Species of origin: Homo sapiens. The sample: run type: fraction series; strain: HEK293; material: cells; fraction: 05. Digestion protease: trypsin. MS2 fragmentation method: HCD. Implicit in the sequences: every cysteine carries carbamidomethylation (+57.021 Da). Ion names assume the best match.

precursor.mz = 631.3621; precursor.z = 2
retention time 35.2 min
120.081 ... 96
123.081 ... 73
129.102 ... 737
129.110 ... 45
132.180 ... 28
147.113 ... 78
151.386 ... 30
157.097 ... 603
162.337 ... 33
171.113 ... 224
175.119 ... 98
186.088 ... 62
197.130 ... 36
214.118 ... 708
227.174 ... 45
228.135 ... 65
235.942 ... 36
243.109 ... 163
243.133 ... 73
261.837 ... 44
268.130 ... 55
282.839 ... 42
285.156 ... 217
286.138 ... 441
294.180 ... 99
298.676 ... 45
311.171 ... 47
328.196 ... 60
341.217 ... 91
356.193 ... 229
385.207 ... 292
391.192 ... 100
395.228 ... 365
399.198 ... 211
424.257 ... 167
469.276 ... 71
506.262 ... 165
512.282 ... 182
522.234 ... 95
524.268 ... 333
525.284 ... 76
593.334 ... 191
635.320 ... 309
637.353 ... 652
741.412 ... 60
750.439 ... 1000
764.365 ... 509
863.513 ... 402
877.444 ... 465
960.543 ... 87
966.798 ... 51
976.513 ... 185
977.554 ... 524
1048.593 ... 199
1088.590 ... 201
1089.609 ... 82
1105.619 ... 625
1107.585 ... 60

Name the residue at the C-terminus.
The residue is lysine (K).

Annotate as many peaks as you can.
y1 147.113 | y2 294.180 | y3 395.228 | y4 524.268 | y5 637.353 | y6 750.439 | y7 863.513 | y8 977.554 | y9 1048.593 | y10 1105.619 | b1 157.097 | b2 214.118 | b3 285.156 | b4 399.198 | b5 512.282 | y4-H2O 506.262 | y8-NH3 960.543 | y10-NH3 1088.590 | a1 129.102 | internal AN 186.088 | internal IL 227.174 | internal NI 228.135 | internal GAN 243.109 | internal LE 243.133 | internal NIL 341.217 | internal GANI 356.193 | imm. F 120.081

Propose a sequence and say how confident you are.
[+43.0058]-LGANILLETFK
Confidence in the match: high, 99%

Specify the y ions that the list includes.
y1, y2, y3, y4, y5, y6, y7, y8, y9 and y10.